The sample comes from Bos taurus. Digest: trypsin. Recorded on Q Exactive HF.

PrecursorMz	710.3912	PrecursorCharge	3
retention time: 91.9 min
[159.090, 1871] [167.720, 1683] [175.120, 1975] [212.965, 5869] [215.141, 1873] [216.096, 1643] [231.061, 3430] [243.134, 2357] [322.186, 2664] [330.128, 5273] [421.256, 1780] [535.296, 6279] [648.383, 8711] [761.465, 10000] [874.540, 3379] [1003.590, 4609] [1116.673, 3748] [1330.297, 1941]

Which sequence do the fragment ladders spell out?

For precursor m/z 710.3912 and charge 3+: neutral mass 2128.152 Da.

Series: y; read from: C-terminus; start: water plus a proton (19.018):
y1 175.120: +156.102 = R
y2 322.186: +147.066 = F
y3 421.256: +99.070 = V
y4 535.296: +114.040 = N
y5 648.383: +113.087 = L/I
y6 761.465: +113.082 = L/I
y7 874.540: +113.075 = L/I
y8 1003.590: +129.050 = E
y9 1116.673: +113.083 = L/I
Whole peptide (MH+) minus the last y ion: 1012.49 = a stretch that the mass alone does not identify

b ladder as read from the N-terminus, with a proton (1.007) as the base:
b2 231.061: +230.054 = possibly D + D
b3 330.128: +99.067 = V

Given the precursor mass, the b ion at 330.128 and the y ion at 1116.673 break bonds that are 683.37 apart: a stretch that the mass alone does not identify

These steps get as far as (230.054 Da)V(683.37 Da)LELLLNVFR, leaving the gaps open. L = Leu or Ile.

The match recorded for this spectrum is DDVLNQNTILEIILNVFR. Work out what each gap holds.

The gap of 230.054 is DD, calculated 230.054.
The gap of 683.37 is LNQNTI, calculated 683.360.
Whole peptide: calculated 2128.153 Da, measured 2128.152.

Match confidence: confident
Fragment ions:
- y6, 761.465
- y5, 648.383
- y4, 535.296
- b3, 330.128
- y8, 1003.590
- y9, 1116.673
- b2, 231.061
- y7, 874.540
- y2, 322.186
- int. LE, 243.134
- y1, 175.120
- y3, 421.256
- int. NT, 216.096